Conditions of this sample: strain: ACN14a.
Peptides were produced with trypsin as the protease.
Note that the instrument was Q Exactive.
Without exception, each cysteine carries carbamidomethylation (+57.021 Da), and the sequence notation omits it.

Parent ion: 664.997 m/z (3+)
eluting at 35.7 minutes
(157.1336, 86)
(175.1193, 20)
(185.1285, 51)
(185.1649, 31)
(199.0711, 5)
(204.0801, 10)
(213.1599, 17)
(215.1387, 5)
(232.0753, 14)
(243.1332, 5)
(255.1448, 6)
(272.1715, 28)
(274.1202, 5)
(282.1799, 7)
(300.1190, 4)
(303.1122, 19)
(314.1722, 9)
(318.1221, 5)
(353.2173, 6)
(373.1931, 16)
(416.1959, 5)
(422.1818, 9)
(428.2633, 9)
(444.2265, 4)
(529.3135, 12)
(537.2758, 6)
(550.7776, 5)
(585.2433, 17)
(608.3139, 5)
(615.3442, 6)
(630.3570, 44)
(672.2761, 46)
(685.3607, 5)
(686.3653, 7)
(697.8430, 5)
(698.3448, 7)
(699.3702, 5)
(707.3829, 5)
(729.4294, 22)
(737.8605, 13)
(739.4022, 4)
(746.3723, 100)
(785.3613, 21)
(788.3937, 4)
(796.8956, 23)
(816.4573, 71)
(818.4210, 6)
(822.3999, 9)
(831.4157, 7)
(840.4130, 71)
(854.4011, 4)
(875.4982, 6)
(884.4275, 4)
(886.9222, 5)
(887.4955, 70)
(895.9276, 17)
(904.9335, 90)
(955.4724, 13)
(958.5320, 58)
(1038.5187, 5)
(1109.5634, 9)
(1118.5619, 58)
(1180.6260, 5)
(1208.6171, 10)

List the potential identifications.
ALESTPPRADAVISYSCR, probability 99%

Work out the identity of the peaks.
a2	157.13
y1	175.12
b2	185.13
int(VI-CO)	185.16
int(VI)	213.16
int(LE-CO)	215.14
int(LE)	243.13
b3	314.17
y2-NH3	318.12
y3	422.18
int(PPRAD)	537.28
y4	585.24
int(PPRADA)	608.31
y5	672.28
y12^2	697.84
y12^2 isotope	698.34
y13-NH3^2	737.86
y13^2	746.37
y6	785.36
y14^2	796.90
y15-H2O^2	831.42
y15^2	840.41
y7	884.43
y16-H2O^2	895.93
y16^2	904.93
y8	955.47
b10	1038.52
b11	1109.56
a12	1180.63
b12	1208.62

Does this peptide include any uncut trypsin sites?
1; cleavage was missed after R8.

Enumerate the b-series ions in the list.
b2, b3, b10, b11 and b12.

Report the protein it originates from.
Glycosyltransferase (FRAAL6265, Q0RCD7), residues 98 to 115.

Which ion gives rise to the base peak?
Ion y13^2 is the peak at m/z 746.3723: the last 13 residues (PPRADAVISYSCR), charge 2+.